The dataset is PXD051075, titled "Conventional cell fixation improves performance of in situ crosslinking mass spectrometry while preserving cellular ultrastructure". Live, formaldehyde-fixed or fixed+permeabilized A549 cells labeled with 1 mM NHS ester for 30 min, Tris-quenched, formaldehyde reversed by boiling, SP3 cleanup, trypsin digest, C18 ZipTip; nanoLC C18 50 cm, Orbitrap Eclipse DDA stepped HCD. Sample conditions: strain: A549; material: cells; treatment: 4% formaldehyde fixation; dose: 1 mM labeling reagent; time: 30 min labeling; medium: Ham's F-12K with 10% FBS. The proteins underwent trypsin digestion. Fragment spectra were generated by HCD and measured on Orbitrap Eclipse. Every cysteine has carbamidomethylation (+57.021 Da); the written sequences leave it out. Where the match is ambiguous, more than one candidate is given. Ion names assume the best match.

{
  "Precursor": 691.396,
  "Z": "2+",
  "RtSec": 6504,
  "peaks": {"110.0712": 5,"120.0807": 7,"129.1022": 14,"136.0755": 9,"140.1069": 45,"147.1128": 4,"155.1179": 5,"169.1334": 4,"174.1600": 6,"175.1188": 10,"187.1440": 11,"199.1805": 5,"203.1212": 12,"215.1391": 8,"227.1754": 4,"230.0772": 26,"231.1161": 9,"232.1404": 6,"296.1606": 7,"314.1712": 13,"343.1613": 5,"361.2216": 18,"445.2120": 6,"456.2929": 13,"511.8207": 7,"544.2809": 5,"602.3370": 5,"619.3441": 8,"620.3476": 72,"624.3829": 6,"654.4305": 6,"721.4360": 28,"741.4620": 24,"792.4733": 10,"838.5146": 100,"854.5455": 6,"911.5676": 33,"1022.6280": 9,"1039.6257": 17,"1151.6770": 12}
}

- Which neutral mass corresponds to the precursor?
  Neutral mass = 2 × (m/z − 1.00728) = 1380.777 Da.

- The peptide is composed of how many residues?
  A total of 12 residues.

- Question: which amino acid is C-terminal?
  R (arginine).

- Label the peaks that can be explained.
  175.1188 (y(1) +R); 232.1404 (y(2) +G); 654.4305 (y(6)); 741.4620 (y(7) +S); 838.5146 (y(8) +P); 1022.6280 (y(9) +K(prop)); 511.8207 (y(9) 2+); 1151.6770 (y(10) +E); 231.1161 (b(2) +VM); 544.2809 (b(4) +EK(prop)); 203.1212 (a(2)); 445.2120 (internal-MEK(prop))

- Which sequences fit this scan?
  VMEK(prop)PSPLLVGR (strong, 90%)

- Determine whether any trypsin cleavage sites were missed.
  No site was missed.

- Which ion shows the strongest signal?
  At m/z 838.5146: y(8), corresponding to the last 8 residues (PSPLLVGR), charge 1+.

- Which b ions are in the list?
  b2 and b4.

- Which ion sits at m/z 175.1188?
  The ion observed at m/z 175.1188 is y(1). It represents the last residue (R), charge 1+.